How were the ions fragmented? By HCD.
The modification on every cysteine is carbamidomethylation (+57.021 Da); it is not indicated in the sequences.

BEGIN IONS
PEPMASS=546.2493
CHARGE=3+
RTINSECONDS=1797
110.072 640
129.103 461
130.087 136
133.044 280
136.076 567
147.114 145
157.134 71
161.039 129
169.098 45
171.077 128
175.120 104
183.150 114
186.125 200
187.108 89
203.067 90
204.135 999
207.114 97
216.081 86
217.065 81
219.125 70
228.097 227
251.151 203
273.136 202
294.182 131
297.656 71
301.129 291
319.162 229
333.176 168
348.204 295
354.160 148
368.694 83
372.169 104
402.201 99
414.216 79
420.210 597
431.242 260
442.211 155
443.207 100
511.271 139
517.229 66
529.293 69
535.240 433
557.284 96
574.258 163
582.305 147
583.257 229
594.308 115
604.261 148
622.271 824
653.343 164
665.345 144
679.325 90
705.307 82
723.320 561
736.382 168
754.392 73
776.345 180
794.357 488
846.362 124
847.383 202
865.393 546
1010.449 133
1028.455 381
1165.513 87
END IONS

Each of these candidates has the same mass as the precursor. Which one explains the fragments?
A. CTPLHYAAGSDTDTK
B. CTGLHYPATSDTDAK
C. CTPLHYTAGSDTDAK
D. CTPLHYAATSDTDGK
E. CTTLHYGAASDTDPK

Choose D, CTPLHYAATSDTDGK. Matching b and y ions: 7 for A, 2 for B, 6 for C, 12 for D and 2 for E.

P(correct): 99%
Assigned peaks: immonium H (110.072), y1-H2O (129.103), y1-NH3 (130.087), a1 (133.044), immonium Y (136.076), y1 (147.114), y2-H2O (186.125), y2-NH3 (187.108), int(SD) (203.067), y2 (204.135), int(LH) (251.151), int(HY-CO) (273.136), int(HY) (301.129), y3 (319.162), int(PLH) (348.204), int(HYA) (372.169), y4-H2O (402.201), int(LHY) (414.216), y4 (420.210), int(HYAA) (443.207), int(PLHY) (511.271), y5-H2O (517.229), y5 (535.240), y11-H2O++ (574.258), int(PLHYA) (582.305), y11++ (583.257), y6-H2O (604.261), y6 (622.271), int(PLHYAA) (653.343), y13-H2O++ (679.325), y7-H2O (705.307), y7 (723.320), y8-H2O (776.345), y8 (794.357), y9-H2O (847.383), y9 (865.393), y10-H2O (1010.449), y10 (1028.455), y11 (1165.513)